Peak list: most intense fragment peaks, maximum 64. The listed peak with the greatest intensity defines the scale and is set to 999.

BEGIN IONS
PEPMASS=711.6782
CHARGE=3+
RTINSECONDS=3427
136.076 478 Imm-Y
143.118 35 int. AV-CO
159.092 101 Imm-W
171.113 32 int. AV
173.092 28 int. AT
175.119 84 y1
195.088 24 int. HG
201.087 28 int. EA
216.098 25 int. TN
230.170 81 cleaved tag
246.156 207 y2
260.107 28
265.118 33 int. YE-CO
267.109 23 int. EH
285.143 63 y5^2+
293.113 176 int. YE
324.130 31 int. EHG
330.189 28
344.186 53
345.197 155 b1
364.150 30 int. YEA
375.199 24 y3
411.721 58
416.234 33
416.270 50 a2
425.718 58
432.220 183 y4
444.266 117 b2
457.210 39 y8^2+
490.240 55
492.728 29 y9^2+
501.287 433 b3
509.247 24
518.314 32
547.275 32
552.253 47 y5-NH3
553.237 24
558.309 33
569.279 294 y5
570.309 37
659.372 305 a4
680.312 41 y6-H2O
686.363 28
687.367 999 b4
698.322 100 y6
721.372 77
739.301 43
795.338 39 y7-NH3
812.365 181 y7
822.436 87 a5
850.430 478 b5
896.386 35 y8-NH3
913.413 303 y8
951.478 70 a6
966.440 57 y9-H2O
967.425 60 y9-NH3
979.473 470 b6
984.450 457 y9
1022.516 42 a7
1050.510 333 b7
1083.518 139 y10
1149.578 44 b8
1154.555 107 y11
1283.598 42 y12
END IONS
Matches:
1) [+229.1629]-DVGWYEAVATNEHGEAR - firm
Chemical formula: C90[13C]4H138N25[15N]O31; Monoisotopic mass: 2132.0126 Da; Backbone bonds with an ion: 16 of 16; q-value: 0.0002; From protein: Protein Obscurin (Obsc, A8DYP0); Protein positions: 3040-3056; Species: Drosophila melanogaster; Measured neutral mass: 2132.013 Da; Order not shown by the fragments: none

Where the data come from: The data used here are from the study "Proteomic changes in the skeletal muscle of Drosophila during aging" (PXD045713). The origin of the sample is Drosophila melanogaster. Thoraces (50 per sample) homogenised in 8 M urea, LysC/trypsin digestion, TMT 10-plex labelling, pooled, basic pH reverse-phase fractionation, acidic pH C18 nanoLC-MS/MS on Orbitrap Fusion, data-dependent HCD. Recorded for this sample: run type: fraction series; strain: w1118; material: thorax (skeletal muscle), male; mixed conditions: age 1 week and 8 weeks; fraction: 8. Protease used: trypsin. The mass spectrometer used was Orbitrap Fusion, with HCD as the fragmentation method.